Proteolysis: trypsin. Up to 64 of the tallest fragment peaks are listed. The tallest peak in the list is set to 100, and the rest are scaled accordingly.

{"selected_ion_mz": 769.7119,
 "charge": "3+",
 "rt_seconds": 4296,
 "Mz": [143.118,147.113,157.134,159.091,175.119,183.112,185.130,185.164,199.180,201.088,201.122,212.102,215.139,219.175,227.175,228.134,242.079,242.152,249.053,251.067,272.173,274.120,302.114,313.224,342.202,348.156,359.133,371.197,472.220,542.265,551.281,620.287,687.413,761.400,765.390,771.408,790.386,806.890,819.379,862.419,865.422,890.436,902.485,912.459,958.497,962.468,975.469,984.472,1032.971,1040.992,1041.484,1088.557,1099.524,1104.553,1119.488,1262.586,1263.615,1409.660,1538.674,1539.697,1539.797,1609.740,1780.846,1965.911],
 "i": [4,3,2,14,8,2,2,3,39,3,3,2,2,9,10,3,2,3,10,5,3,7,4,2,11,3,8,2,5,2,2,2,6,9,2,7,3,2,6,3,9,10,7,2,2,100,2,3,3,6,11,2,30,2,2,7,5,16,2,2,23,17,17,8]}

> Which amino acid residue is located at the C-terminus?
R (arginine).

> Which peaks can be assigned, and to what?
ion	m/z
int LA-CO	157.134
imm. W	159.091
y1	175.119
int LA	185.130
a2	199.180
int AE	201.088
b2	227.175
int GLA	242.152
int DW-CO	274.120
int DW	302.114
b3	342.202
int AEF	348.156
int DWG	359.133
y3-NH3	371.197
int IDWG	472.220
y6-H2O	790.386
y7	865.422
y15++	890.436
y8	962.468
y17++	1040.992
y17++ 13C	1041.484
y9	1099.524
y10	1262.586
y11	1409.660
y13	1609.740
y16	1965.911

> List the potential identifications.
LIDWGLAEFYHPGQEYNVR
Est. probability: 0.99

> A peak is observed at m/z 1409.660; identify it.
It is y11 at m/z 1409.660: the last 11 residues (FYHPGQEYNVR), charge 1+.

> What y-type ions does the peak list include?
y1, y7, y8, y9, y10, y11, y13, y15, y16 and y17.

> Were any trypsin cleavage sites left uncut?
The peptide contains none.

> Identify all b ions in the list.
b2 and b3.